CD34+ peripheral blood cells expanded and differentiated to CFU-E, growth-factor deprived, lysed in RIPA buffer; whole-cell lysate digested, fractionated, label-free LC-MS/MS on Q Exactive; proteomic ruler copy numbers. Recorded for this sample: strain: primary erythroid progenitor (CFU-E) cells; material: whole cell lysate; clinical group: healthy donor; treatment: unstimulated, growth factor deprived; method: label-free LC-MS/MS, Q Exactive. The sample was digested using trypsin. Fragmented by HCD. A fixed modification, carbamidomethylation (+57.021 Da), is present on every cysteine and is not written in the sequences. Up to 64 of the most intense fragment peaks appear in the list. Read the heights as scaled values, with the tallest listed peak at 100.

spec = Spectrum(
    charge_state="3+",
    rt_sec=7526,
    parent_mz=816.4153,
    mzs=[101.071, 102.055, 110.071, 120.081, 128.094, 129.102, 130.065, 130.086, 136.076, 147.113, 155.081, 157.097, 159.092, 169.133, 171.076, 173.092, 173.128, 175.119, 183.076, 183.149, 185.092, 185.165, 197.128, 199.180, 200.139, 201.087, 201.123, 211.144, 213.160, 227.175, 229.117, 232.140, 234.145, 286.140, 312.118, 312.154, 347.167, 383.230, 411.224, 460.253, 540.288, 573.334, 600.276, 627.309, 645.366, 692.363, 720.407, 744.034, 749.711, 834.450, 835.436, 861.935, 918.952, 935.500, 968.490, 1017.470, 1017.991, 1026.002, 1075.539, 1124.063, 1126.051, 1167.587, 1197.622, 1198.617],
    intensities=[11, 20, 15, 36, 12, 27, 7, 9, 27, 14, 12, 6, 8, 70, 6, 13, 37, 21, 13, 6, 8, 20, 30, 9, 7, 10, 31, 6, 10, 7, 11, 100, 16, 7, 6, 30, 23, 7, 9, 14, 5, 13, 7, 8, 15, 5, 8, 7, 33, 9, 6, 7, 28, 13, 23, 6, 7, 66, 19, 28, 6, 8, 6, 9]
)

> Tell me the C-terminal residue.
Arginine [R].

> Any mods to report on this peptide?
Yes. Modification list: deamidation on N20.

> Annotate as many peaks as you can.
[(175.119, "y1"), (232.140, "y2"), (347.167, "y3"), (460.253, "y4"), (573.334, "y5"), (720.407, "y6"), (834.450, "y7"), (935.500, "y8"), (861.935, "y15++"), (918.952, "y16++"), (968.490, "y17++"), (1026.002, "y18++"), (1075.539, "y19++"), (1124.063, "y20++"), (749.711, "y20+++"), (1167.587, "y21++"), (201.123, "b2"), (173.128, "a2"), (157.097, "int. SP-CO"), (169.133, "int. PV-CO"), (185.092, "int. SP"), (197.128, "int. PV"), (199.180, "int. LL-CO"), (227.175, "int. LL"), (229.117, "int. LN[+0.9840]"), (286.140, "int. LN[+0.9840]G"), (312.154, "int. PVD"), (411.224, "int. PVDV"), (120.081, "immonium F")]

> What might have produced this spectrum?
ISPVDVNSRPSSCLTNFLLN[+0.9840]GR (99%)